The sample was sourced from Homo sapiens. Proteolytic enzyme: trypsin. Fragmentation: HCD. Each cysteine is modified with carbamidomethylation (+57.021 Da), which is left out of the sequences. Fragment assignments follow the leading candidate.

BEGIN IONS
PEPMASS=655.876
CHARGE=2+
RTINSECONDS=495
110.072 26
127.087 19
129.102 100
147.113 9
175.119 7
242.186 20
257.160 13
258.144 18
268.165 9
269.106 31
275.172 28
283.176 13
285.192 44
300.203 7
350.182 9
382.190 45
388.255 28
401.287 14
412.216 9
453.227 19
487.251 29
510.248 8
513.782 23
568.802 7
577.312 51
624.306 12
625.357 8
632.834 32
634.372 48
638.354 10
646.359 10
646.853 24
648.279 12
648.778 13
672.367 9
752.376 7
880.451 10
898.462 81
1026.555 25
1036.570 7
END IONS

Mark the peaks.
- y1+ +K, 147.113
- y2+ +Q, 275.172
- y4+ +PD, 487.251
- y6+ +GK, 672.367
- y8+ +PE, 898.462
- y9+ +K, 1026.555
- y9++, 513.782
- b2+ +(+43.01)-IK, 285.192
- b9+, 1036.570
- y2-H2O+, 257.160
- y2-NH3+, 258.144
- y8-H2O+, 880.451
- b2-NH3+, 268.165
- a1+, 129.102
- int. GKP, 283.176
- int. KPEG, 412.216

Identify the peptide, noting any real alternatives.
(+43.01)-IKKPEGKPDQK
Confidence: high, 99%
Competing matches: none found

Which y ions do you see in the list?
y1, y2, y4, y6, y8 and y9.